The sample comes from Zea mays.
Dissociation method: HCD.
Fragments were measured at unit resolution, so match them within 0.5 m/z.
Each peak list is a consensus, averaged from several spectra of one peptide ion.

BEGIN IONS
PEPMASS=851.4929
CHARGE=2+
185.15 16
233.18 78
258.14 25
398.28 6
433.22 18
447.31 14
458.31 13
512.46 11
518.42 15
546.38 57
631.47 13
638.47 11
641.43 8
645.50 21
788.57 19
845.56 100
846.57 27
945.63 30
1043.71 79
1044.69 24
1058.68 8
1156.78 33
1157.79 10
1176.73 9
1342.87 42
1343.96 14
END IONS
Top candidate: LFVGEIVVGEISALQK
P(correct): 90%
Other possibilities: nothing close
PTMs: none; Elemental formula: C79H132N18O23; Cleavages seen: 5 of 15; Stretches of unproven order: L1-V3, G4-E5, E10-K16
Peak identities: 845.56 = y8, 1043.71 = y10, 233.18 = a2, 546.38 = y5 or b5, 1342.87 = y13, 1156.78 = y11, 846.57 = y8 isotope, 258.14 = y2-NH3, 1044.69 = y10 isotope, 788.57 = y7, 518.42 = a5, 1343.96 = y13 isotope, 631.47 = a6, 1157.79 = y11 isotope, 641.43 = b6-H2O